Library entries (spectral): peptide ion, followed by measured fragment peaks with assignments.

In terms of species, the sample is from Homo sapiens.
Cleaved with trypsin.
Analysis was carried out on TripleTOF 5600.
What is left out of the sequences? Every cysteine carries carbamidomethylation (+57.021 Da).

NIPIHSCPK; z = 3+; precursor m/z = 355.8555
84.0813 49 imm. K-NH3
86.0974 72 imm. L/I
136.0740 110
141.1016 61
155.1189 52
183.1488 168 IP-CO internal
200.1413 428 a2
211.1460 53 IP internal
225.0979 53 HS internal
228.1344 125 b2
235.1470 50
244.1656 70 y2
251.1501 75 IH internal
263.1386 66
280.1479 87 y7^3+
303.1798 180
314.6501 200 y5^2+
321.1756 49
344.5052 166
344.5207 50
371.1919 153 y6^2+
385.1342 52 HSC internal
387.7293 105
410.7110 71 y7-H2O^2+
419.7198 999 y7^2+
420.2047 52
421.1935 60
443.2473 74
448.2696 79
448.2884 79
452.2534 81
481.2584 52
491.2209 176 y4
491.2410 73
597.3778 84
611.3318 142
611.3644 58
628.2893 502 y5
661.3645 119
741.3860 83 y6
Confidence in the match: 0.98

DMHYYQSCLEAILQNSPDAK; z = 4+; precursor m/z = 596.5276
86.0903 999
120.0735 667
136.0670 372
218.1474 255 y2
384.1338 301 b3
390.1646 255
403.1643 311
408.2230 259
430.2257 402 y4
492.2726 301
510.2645 551
517.2586 401 y5
547.2015 328 b4
580.3117 301
607.3035 478
613.3078 292 y6-H2O
631.3113 551 y6
658.3899 985
684.3636 328
693.3898 329
693.4169 292
696.3912 328
699.7839 438 b11^2+
710.2941 421
724.3281 552
729.4179 548
742.3669 650
759.3773 375 y7
806.4900 328
838.3506 365
843.4692 401
847.4355 302
872.4561 663 y8
876.5206 365
877.4809 269
925.3995 292 b15-NH3^2+
1068.3820 285 b8-NH3
1085.4004 292 b8
1086.4224 265
1399.5853 269
Confidence in the match: 0.99

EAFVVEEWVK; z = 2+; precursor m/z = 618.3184
86.0978 610
120.0798 508 imm. F
157.1357 223
173.0883 155
185.1277 176
201.0867 388 b2
219.1482 356
229.1201 173
299.1689 276
358.1543 184
370.2132 188
401.2151 198
415.1968 160 EWV internal
432.2652 211 y3
457.2373 204
517.2745 264
537.2431 182
539.3341 225
544.2502 172
597.3338 164
630.3738 180
631.3433 222
690.3365 147 y5
691.3392 213
691.3626 230
694.3758 245
758.4046 180
789.4146 902 y6
790.4285 999
844.4246 155
844.4578 378
888.4901 155 y7
889.4938 322
942.5303 204
943.5099 231
1013.5319 154
1030.5442 221
1030.5670 155
1036.5294 172
1036.5902 215
Confidence in the match: 0.99